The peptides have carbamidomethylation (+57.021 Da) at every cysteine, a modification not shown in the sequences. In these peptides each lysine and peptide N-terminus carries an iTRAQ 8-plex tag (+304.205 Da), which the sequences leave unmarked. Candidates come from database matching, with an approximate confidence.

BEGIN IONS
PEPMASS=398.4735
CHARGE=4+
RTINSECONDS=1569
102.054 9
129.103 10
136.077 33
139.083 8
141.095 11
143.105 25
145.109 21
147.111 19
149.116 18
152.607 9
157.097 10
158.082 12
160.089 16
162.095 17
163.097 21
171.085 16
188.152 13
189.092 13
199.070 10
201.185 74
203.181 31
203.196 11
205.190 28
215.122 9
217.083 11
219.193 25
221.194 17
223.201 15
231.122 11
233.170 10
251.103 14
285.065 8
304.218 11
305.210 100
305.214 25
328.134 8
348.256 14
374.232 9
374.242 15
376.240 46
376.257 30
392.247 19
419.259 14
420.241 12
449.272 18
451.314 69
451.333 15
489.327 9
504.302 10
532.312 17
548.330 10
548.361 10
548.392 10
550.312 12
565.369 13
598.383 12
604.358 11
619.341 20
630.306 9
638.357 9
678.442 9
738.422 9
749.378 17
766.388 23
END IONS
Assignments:
m/z 451.314: y1 +K
m/z 565.369: y2 +N
m/z 678.442: y3 +L
m/z 392.247: b1 +S
m/z 449.272: b2 +G
m/z 550.312: b3 +T
m/z 766.388: b5 +SE
m/z 548.330: y2-NH3
m/z 532.312: b3-H2O
m/z 619.341: b4-H2O
m/z 102.054: immonium E
m/z 305.214: cleaved tag
Suggested sequence: SGTSEFLNK (very strong, 99%)
Elemental formula: C56[13C]14H115N17[15N]2O22
Calculated monoisotopic mass: 1589.8874 Da
Precursor error: -14.1 ppm
Backbone bonds with an ion: 7 of 8
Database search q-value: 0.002
Precursor neutral mass: 1589.865 Da
Residues the ladder does not order: S4-E5

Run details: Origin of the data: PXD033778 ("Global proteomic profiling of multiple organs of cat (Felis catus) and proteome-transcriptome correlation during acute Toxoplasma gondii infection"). Organism: Felis catus. The sample: time: 7 days post-infection. Digestion enzyme: trypsin. Measured on TripleTOF 5600.